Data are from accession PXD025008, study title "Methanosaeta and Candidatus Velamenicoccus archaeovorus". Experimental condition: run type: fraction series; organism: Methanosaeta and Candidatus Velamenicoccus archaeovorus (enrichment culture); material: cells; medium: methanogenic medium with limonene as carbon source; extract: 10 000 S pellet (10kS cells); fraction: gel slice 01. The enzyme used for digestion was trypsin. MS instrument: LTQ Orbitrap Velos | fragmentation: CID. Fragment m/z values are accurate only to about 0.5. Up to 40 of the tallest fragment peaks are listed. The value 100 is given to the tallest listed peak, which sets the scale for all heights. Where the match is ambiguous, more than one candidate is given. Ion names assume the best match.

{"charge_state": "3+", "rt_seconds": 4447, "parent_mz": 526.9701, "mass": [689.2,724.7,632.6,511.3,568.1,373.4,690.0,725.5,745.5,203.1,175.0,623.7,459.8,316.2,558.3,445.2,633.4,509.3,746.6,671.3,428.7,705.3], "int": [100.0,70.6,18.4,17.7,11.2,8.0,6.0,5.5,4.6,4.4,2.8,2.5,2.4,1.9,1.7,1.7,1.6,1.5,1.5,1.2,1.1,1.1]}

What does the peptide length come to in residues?
Residue count: 13.

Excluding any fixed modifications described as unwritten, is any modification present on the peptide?
None to report.

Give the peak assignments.
175.0 [a2], 203.1 [b2], 316.2 [b3], 373.4 [y6^2], 445.2 [b4], 459.8 [y11^3], 511.3 [y8^2], 558.3 [b5], 568.1 [y9^2], 632.6 [y10^2], 689.2 [y11^2], 705.3 [b6], 724.7 [y12^2], 745.5 [y6], 746.6 [y6 13C]

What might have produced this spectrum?
MALELFEPFIIKK
Match probability: 0.99

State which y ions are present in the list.
y6, y8, y9, y10, y11 and y12.

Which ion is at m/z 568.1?
It is y9^2 at m/z 568.1: the last 9 residues (LFEPFIIKK), charge 2+.